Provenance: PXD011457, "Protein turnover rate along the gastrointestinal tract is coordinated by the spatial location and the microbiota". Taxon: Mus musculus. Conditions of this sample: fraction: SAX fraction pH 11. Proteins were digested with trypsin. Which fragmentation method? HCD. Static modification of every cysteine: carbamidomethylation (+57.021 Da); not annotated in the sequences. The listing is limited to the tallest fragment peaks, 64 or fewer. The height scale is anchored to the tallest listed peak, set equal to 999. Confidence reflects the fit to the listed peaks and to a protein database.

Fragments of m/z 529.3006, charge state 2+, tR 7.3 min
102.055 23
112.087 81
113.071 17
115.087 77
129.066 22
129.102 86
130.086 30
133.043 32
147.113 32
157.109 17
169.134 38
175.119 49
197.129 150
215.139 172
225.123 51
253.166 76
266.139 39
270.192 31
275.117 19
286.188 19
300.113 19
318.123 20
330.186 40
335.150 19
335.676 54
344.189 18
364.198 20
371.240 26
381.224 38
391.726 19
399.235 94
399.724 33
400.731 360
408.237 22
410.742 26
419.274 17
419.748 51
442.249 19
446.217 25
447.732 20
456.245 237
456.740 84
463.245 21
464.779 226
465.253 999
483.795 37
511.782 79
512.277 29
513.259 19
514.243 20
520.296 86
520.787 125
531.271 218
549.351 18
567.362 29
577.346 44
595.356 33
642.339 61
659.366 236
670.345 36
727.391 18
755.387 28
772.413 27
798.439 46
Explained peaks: 147.113 (y1), 463.245 (y3), 659.366 (y5), 330.186 (y5++), 408.237 (y6++), 464.779 (y7++), 399.235 (b3), 595.356 (b5), 755.387 (b6), 456.245 (b7++), 129.102 (y1-H2O), 130.086 (y1-NH3), 286.188 (y2-NH3), 446.217 (y3-NH3), 642.339 (y5-NH3), 798.439 (y6-NH3), 399.724 (y6-NH3++), 225.123 (b2-H2O), 381.224 (b3-H2O), 577.346 (b5-H2O), 447.732 (b7-NH3++), 102.055 (a1), 215.139 (a2), 371.240 (a3), 567.362 (a5), 727.391 (a6), 520.296 (precursor-H2O++), 520.787 (precursor-NH3++), 513.259 (RPVC internal), 112.087 (imm(R-NH3)), 133.043 (imm(C(cam)))
Leading candidate: EIRPVCRK, 0.99
Modifications: only the fixed ones; Monoisotopic mass: 1056.5862 Da; Precursor error: +0.4 ppm; Backbone bonds with an ion: 6 of 7; Order not fixed by the main ion series: P4-V5